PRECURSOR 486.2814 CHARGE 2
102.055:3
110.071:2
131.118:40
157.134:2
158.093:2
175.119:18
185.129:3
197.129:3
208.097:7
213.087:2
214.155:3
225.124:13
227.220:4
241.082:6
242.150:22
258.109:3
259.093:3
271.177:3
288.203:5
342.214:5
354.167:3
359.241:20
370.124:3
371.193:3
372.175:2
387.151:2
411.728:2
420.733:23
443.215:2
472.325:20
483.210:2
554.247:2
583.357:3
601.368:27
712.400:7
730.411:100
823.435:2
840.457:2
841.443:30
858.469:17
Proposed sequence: LQEEIALR (0.99)
PTMs: none
Molecular formula: C42H74N12O14
Matched intensity: 84%
Cleavages seen: 7 of 7
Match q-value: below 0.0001
From protein: Desmin b (desmb, Q05AI8)
Protein positions: 196-203
Organism: Danio rerio
Neutral mass: 970.548 Da
Order not shown by the fragments: none
Explained peaks: 730.411 y6, 841.443 y7-NH3, 601.368 y5, 420.733 y7-H2O++, 242.150 b2, 472.325 y4, 359.241 y3, 175.119 y1, 858.469 y7, 225.124 b2-NH3, 712.400 y6-H2O, 241.082 int. EE-H2O, 288.203 y2, 342.214 y3-NH3, 102.055 imm. E, 354.167 b3-NH3, 271.177 y2-NH3, 258.109 int. QE, 583.357 y5-H2O, 259.093 int. EE, 185.129 int. IA, 214.155 a2, 371.193 b3, 443.215 int. EEIA, 158.093 y1-NH3, 372.175 int. EEI, 387.151 int. QEE, 840.457 y7-H2O, 157.134 int. IA-CO, 483.210 b4-NH3

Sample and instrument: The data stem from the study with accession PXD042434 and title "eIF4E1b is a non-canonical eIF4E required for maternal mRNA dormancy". The sample was taken from Danio rerio. The peptides come from proteins digested with trypsin. Which fragmentation method? HCD.